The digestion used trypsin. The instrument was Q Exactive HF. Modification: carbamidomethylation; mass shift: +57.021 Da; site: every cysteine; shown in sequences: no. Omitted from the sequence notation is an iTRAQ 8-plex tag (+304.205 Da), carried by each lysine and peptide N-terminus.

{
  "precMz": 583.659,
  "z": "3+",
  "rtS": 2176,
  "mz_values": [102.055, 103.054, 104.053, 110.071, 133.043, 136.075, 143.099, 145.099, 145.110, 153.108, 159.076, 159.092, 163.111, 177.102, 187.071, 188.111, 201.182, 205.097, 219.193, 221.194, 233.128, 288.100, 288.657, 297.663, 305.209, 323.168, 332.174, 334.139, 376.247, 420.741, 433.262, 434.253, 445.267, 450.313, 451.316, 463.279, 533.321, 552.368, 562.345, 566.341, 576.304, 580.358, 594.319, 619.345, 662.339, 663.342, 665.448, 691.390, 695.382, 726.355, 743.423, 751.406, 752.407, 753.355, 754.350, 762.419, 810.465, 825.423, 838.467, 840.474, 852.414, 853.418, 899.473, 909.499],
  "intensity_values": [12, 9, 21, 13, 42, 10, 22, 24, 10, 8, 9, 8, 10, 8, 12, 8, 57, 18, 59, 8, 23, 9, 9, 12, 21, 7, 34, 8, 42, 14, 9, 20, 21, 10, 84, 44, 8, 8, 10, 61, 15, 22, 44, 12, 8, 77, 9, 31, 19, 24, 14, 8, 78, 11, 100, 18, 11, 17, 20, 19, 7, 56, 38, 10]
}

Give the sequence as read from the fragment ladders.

The precursor appears at m/z 583.659 with charge 3+; its neutral mass is 1747.955 Da.

Reading from the C-terminal end, the y series starts at water plus a proton (19.018):
y1 451.316: +432.298 = K(+304.21)
y2 580.358: +129.042 = E
y3 743.423: +163.065 = Y
y4 840.474: +97.051 = P
From the end of the y ladder to the whole peptide (MH+): 908.49 = unidentified residues

b series, N-terminal residue first, counted from a proton (1.007):
b1 434.253: +433.246 = E with the terminal +304.21
b2 533.321: +99.068 = V
b4 691.390: +158.069 = possibly A + S, or G + T (order not shown)
b5 838.467: +147.077 = F
b6 909.499: +71.032 = A

That gives EV<gap 158.069>FAPYEK; these steps do not settle the rest.

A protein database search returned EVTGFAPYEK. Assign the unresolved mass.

158.069 Da is TG, whose residues add up to 158.069.
Its calculated mass is 1747.961 Da, and the precursor gives 1747.955.

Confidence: almost certain
Ion assignments:
* 451.316 = y1
* 691.390 = b4
* 580.358 = y2
* 838.467 = b5
* 434.253 = b1
* 840.474 = y4
* 743.423 = y3
* 420.741 = y4^2
* 102.055 = immonium E
* 810.465 = a5
* 136.075 = immonium Y
* 909.499 = b6
* 562.345 = y2-H2O
* 533.321 = b2